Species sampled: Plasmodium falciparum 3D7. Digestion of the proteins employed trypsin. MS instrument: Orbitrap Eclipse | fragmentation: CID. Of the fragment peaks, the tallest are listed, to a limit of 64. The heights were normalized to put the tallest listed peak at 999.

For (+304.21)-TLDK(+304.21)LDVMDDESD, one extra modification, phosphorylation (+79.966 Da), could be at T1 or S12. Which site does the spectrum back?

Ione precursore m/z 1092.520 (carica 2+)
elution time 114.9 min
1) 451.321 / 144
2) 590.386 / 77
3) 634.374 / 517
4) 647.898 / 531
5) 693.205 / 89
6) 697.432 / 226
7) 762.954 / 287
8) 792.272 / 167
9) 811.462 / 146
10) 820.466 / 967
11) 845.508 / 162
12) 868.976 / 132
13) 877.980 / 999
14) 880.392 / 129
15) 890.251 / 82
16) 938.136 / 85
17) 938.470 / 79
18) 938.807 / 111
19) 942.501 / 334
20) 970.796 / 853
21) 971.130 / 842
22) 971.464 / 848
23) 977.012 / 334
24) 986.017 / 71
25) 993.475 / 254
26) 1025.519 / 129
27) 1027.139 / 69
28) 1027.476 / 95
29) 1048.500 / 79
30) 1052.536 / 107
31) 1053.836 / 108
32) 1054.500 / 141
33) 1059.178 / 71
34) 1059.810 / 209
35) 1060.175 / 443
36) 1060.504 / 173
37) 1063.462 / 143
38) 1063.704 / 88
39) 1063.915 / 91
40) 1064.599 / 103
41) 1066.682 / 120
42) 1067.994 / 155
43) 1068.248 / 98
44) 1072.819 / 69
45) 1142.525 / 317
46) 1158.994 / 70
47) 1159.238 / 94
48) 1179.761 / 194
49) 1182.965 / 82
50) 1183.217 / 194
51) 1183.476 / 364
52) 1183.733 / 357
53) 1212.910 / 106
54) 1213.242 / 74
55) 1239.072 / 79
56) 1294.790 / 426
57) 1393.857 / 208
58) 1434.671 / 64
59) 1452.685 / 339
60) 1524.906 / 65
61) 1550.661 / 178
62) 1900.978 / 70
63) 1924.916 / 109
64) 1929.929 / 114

S12 bears the modification, and the peptide is (+304.21)-TLDK(+304.21)LDVMDDES(+79.97)D. Ion evidence (b6^2 at 647.898, b9^2 at 820.466 and b10^2 at 877.980) fits S12, not T1.

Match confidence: almost certain
Annotated peaks: y7 890.25, y10 1550.66, b3 634.37, b4 1066.68, b5 1179.76, b6 1294.79, b6^2 647.90, b7 1393.86, b7^2 697.43, b8 1524.91, b8^2 762.95, b9^2 820.47, b10^2 877.98, b11^2 942.50, y6-H3PO4 693.21, y7-H3PO4 792.27, y10-H3PO4 1452.69, b9-H2O^2 811.46, b10-H2O^2 868.98, b12-H3PO4^2 977.01